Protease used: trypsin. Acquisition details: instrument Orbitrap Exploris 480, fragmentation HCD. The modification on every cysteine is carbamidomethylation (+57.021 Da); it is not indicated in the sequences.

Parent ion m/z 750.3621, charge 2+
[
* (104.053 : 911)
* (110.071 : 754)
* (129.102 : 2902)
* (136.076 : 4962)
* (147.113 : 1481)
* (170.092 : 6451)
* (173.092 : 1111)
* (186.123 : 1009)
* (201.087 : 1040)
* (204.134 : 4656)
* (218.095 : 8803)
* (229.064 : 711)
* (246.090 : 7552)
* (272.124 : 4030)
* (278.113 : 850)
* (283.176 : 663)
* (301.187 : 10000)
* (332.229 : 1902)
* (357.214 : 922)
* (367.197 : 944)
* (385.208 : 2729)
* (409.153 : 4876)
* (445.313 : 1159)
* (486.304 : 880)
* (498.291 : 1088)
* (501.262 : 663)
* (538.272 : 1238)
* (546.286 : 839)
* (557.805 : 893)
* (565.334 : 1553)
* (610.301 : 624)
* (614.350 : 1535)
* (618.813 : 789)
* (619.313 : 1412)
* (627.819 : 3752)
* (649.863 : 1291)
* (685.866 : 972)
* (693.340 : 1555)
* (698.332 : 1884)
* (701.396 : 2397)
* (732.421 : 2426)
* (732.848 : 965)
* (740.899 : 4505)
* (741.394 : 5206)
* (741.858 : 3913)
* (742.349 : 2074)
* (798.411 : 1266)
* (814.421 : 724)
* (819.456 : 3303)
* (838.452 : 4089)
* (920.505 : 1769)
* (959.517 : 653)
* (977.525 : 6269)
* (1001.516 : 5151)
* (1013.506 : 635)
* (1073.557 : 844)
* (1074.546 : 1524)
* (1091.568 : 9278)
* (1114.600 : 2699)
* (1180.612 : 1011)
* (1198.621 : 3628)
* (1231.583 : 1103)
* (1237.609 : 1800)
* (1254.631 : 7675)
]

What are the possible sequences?
NMYNGTSGTELKGK
Est. probability: 99%

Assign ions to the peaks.
104.053 -> imm(M); 129.102 -> y(1)-H2O; 136.076 -> imm(Y); 147.113 -> y(1); 186.123 -> y(2)-H2O; 204.134 -> y(2); 218.095 -> a(2); 229.064 -> b(2)-NH3; 246.090 -> b(2); 278.113 -> int YN; 332.229 -> y(3); 409.153 -> b(3); 445.313 -> y(4); 546.286 -> y(11)++; 618.813 -> y(12)-H2O++; 627.819 -> y(12)++; 693.340 -> y(13)++; 732.421 -> y(7); 819.456 -> y(8); 920.505 -> y(9); 959.517 -> y(10)-H2O; 977.525 -> y(10); 1073.557 -> y(11)-H2O; 1074.546 -> y(11)-NH3; 1091.568 -> y(11); 1237.609 -> y(12)-NH3; 1254.631 -> y(12)
Probable second peptide in the scan: EAALLYHSQGKPGK [z=2] - 201.087 -> b(2); 272.124 -> b(3); 301.187 -> y(3); 385.208 -> b(4); 486.304 -> y(5); 498.291 -> b(5); 701.396 -> y(7); 798.411 -> b(7); 838.452 -> y(8); 1001.516 -> y(9); 1013.506 -> b(9); 1114.600 -> y(10); 1198.621 -> b(11)